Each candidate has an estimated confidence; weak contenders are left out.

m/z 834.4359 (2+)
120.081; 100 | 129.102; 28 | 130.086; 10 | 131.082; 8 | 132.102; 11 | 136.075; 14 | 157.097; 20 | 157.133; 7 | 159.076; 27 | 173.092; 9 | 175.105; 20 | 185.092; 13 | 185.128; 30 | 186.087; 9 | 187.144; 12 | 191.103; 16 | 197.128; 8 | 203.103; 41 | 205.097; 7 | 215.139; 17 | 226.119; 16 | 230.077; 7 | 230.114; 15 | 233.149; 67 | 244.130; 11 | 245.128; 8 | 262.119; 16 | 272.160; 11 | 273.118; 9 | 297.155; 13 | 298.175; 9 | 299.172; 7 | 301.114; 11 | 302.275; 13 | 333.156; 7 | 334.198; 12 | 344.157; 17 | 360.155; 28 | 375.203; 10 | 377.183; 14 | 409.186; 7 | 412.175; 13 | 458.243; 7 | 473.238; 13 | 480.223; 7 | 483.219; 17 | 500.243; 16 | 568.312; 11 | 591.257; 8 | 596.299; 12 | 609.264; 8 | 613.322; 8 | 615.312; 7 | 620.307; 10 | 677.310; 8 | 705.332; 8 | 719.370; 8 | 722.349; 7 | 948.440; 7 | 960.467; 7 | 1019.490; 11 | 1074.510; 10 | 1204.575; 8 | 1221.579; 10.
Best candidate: GVSANAIEAFNFLTTL
Match confidence: 99%
Could also be: none in contention
Elemental formula: C76H118N18O24
Monoisotopic mass: 1666.8566 Da
Intensity explained: 68%
Backbone bonds with an ion: 10 of 15
Protein match: Uncharacterized protein (Esi_0474_0004, D7G2F4)
Protein positions: 70-85
Protein's organism: Ectocarpus siliculosus
Neutral mass: 1666.857 Da
Peptide ends: one end was not made by the enzyme
Order not fixed by the main ion series: G1-V2, A4-A6, E8-F10
Peak labels: {"132.102": "y1 +L", "233.149": "y2 +T", "334.198": "y3 +T", "157.097": "b2 +GV", "244.130": "b3 +S", "500.243": "b6 +ANA", "613.322": "b7 +I", "960.467": "b10 +EAF", "1074.510": "b11 +N", "1221.579": "b12 +F", "215.139": "y2-H2O", "226.119": "b3-H2O", "297.155": "b4-H2O", "412.175": "b5-NH3", "483.219": "b6-NH3", "596.299": "b7-NH3", "1204.575": "b12-NH3", "129.102": "a2", "131.082": "int(SA-CO)", "157.133": "int(AI-CO)", "159.076": "int(SA)", "175.105": "int(TT-CO)", "185.092": "int(TT-H2O)", "185.128": "int(AI)", "186.087": "int(AN)", "203.103": "int(TT)", "262.119": "int(FN)", "273.118": "int(SAN)", "299.172": "int(NAI)", "333.156": "int(AFN)", "344.157": "int(SANA)", "375.203": "int(NFL)", "409.186": "int(FNF)", "480.223": "int(AFNF)", "120.081": "immonium F"}

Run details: The sample was prepared from Ectocarpus siliculosus. Recorded for this sample: strain: Ec32; material: histones from isolated nuclei; extract: acid-extracted histones, SDS-PAGE gel band, protease digest. Enzyme: trypsin. Setup: Q Exactive HF-X, HCD.